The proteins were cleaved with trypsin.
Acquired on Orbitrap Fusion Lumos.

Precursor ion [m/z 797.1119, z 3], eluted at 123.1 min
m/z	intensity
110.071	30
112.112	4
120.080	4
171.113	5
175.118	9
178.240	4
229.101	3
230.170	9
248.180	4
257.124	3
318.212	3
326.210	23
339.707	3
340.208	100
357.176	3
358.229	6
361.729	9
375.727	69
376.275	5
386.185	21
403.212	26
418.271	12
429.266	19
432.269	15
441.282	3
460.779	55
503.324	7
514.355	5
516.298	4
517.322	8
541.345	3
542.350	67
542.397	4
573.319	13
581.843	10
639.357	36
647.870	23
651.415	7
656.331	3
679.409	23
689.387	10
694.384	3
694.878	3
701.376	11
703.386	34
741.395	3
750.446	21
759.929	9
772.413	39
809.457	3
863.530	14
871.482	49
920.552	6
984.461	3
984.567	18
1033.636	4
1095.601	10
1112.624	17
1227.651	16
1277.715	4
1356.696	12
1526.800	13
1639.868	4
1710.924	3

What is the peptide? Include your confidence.
[+229.1629]-QALHAIGLEDQIVAQGIPMR 99%

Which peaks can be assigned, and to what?
340.208 (b4(2+)) | 375.727 (b5(2+)) | 542.350 (b3) | 460.779 (b7(2+)) | 871.482 (y8) | 772.413 (y7) | 639.357 (b10(2+)) | 703.386 (b11(2+)) | 110.071 (immonium H) | 403.212 (y3) | 679.409 (b4) | 750.446 (b5) | 386.185 (y3-NH3) | 429.266 (b2) | 984.567 (y9) | 1112.624 (y10) | 1227.651 (y11) | 432.269 (b6(2+)) | 863.530 (b6) | 1526.800 (y14) | 573.319 (y5) | 1356.696 (y12) | 701.376 (y6) | 581.843 (b9(2+)) | 1095.601 (y10-NH3) | 175.118 (y1) | 759.929 (b12(2+)) | 230.170 (intact tag) | 517.322 (b8(2+)) | 651.415 (a4) | 920.552 (b7) | 358.229 (b1) | 171.113 (IG internal) | 514.355 (a3) | 1277.715 (b10) | 1033.636 (b8) | 516.298 (y4) | 694.878 (b11-NH3(2+)) | 229.101 (PM internal) | 257.124 (AQG internal) | 694.384 (b11-H2O(2+)) | 809.457 (b13(2+)) | 357.176 (DQI internal) | 1710.924 (y16)

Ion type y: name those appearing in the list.
y1, y3, y4, y5, y6, y7, y8, y9, y10, y11, y12, y14 and y16.